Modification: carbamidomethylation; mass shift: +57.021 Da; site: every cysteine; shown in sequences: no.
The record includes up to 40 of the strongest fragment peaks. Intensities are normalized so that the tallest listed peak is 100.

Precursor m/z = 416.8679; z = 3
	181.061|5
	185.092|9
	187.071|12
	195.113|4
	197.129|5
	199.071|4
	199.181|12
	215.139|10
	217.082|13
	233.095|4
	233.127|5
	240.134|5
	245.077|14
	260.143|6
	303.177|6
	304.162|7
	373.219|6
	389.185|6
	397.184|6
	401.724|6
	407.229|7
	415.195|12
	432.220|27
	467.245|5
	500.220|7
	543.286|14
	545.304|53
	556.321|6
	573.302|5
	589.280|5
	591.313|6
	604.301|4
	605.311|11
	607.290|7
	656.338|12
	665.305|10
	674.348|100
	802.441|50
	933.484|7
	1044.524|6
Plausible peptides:
- ADEMKEIQER 99%
Modifications: none; Calculated monoisotopic mass: 1247.5816 Da; Share of listed intensity explained: 68%; Bond coverage: 8 of 9; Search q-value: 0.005; Protein match: Transcriptional regulator protein Pur-beta (PURB, Q96QR8); Precursor neutral mass: 1247.582 Da; Cleavage: one end was not made by the enzyme
Fragment ions: 187.07 b2, 217.08 int DE-CO, 245.08 int DE, 260.14 int MK, 304.16 y2, 389.19 int EMK, 401.72 y6(2+), 415.20 y3-NH3, 432.22 y3, 467.25 y7(2+), 545.30 y4, 589.28 y9(2+), 656.34 y5-H2O, 674.35 y5, 802.44 y6, 933.48 y7, 1044.52 y8-H2O

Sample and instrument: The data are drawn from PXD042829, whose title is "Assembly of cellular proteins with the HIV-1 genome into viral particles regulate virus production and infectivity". Organism: Homo sapiens. For digestion, trypsin was used. The spectra were recorded on Q Exactive. Processing: isotope clusters collapsed and converted to charge 1; other peaks left as measured.